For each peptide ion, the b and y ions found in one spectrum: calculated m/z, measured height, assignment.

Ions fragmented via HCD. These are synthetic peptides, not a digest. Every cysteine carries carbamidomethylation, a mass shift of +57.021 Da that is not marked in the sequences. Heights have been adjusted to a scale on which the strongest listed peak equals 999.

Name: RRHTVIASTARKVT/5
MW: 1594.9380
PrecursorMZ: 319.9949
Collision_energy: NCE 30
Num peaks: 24
110.071 310 imm. H
120.066 255 y1
150.761 77 b3³⁺
157.108 86 b2²⁺
184.444 72 b4³⁺
219.134 64 y2
225.638 425 b3²⁺
276.162 500 b4²⁺
287.687 47 y5²⁺
313.210 250 b2
325.696 999 b5²⁺
338.211 171 y6²⁺
381.727 319 y7²⁺
382.238 288 b6²⁺
417.246 239 y8²⁺
417.246 239 b11³⁺
417.756 173 b7²⁺
503.330 60 y4
551.316 91 b4
574.367 330 y5
650.385 51 b5
675.415 274 y6
762.447 329 y7
833.484 146 y8

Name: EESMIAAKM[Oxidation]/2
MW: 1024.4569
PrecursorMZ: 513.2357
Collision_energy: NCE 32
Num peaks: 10
166.053 999 y1
259.092 137 b2
294.148 398 y2
346.124 134 b3
365.185 316 y3
436.222 792 y4
477.165 30 b4
549.307 437 y5
680.347 70 y6
767.379 227 y7

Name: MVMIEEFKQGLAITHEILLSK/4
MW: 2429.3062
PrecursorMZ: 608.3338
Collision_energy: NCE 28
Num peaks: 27
147.113 21 y1
231.116 268 b2
234.145 35 y2
347.229 8 y3
362.157 31 b3
420.253 32 y7²⁺
460.313 11 y4
470.777 33 y8²⁺
517.647 9 y14³⁺
562.837 23 y10²⁺
566.670 33 y15³⁺
573.397 11 y5
609.684 27 y16³⁺
647.890 24 y12²⁺
652.698 124 y17³⁺
690.393 235 y18³⁺
702.440 14 y6
711.919 30 y13²⁺
734.073 999 y19³⁺
767.096 255 y20³⁺
775.967 26 y14²⁺
839.499 36 y7
849.501 31 y15²⁺
914.022 28 y16²⁺
940.546 46 y8
978.544 99 y17²⁺
1035.086 26 y18²⁺

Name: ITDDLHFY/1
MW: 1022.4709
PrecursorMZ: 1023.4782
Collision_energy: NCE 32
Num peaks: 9
182.081 110 y1
215.139 158 b2
329.150 155 y2
445.193 843 b4
466.208 900 y3
558.277 150 b5
579.293 168 y4
695.336 999 b6
842.404 328 b7

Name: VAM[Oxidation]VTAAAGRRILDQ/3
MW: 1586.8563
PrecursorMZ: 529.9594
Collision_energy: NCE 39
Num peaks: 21
147.076 179 y1
171.113 594 b2
262.103 177 y2
318.148 187 b3
375.187 24 y3
400.741 12 y6²⁺
429.251 20 y7²⁺
464.770 48 y8²⁺
488.271 9 y4
500.288 116 y9²⁺
535.807 288 y10²⁺
586.331 854 y11²⁺
635.865 999 y12²⁺
644.373 45 y5
709.383 129 y13²⁺
744.901 95 y14²⁺
800.474 6 y6
928.532 7 y8
999.569 8 y9
1070.607 8 y10
1171.654 6 y11

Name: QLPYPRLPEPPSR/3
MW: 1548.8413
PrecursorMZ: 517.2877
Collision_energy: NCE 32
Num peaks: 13
175.119 22 y1
228.632 12 y4²⁺
242.150 41 b2
341.680 5 y6²⁺
359.204 11 y3
456.257 172 y4
476.272 8 y8²⁺
524.799 254 y9²⁺
606.330 82 y10²⁺
654.857 999 y11²⁺
682.352 30 y6
711.399 9 y12²⁺
795.436 14 y7

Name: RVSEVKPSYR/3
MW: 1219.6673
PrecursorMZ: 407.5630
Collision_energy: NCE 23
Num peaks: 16
175.119 17 y1
261.637 347 y4²⁺
325.685 83 y5²⁺
338.182 10 y2
343.209 8 b3
350.211 15 b6²⁺
375.219 193 y6²⁺
398.737 38 b7²⁺
425.214 54 y3
472.251 388 b4
522.267 999 y4
523.785 8 b9²⁺
532.790 12 y9²⁺
571.320 586 b5
650.362 45 y5
699.415 183 b6